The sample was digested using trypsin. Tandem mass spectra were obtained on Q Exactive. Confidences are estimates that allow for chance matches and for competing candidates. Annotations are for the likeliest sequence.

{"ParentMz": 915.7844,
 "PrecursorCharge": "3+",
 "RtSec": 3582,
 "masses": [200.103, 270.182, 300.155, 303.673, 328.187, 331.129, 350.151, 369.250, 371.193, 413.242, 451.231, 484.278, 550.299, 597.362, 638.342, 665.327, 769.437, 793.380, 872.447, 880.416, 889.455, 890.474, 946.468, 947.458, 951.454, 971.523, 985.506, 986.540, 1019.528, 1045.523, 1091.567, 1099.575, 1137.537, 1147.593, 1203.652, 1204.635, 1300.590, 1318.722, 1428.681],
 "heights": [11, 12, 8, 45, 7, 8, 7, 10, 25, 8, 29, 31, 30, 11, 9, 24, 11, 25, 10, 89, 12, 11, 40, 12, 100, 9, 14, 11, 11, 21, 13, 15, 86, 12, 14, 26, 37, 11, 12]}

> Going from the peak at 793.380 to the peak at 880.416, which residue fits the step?
For a gap of 87.036, the match is serine (S), with residue mass 87.032.

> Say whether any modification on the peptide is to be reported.
No, none.

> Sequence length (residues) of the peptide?
It contains 25 residues.

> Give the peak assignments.
451.231 y3 +FER | 550.299 y4 +V | 665.327 y5 +D | 793.380 y6 +Q | 880.416 y7 +S | 951.454 y8 +A | 1137.537 y9 +W | 1300.590 y10 +Y | 413.242 b4 | 484.278 b5 +A | 597.362 b6 +L | 769.437 b8 +TA | 1099.575 b12 | 200.103 internal-AQ | 300.155 internal-IDA | 350.151 internal-YW

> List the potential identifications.
  ALIDALTAGSDAFAQYWASQDVFER (prob. 0.99)

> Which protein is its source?
XRE family transcriptional regulator (NCTC10661_06315, A0AAE8NKJ8, Burkholderia cepacia), residues 207 to 231; it is shared, with other genes numbering 20.

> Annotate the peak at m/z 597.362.
m/z 597.362 is identified as b6, representing the first 6 residues (ALIDAL), charge 1+.

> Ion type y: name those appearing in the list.
y3, y4, y5, y6, y7, y8, y9 and y10.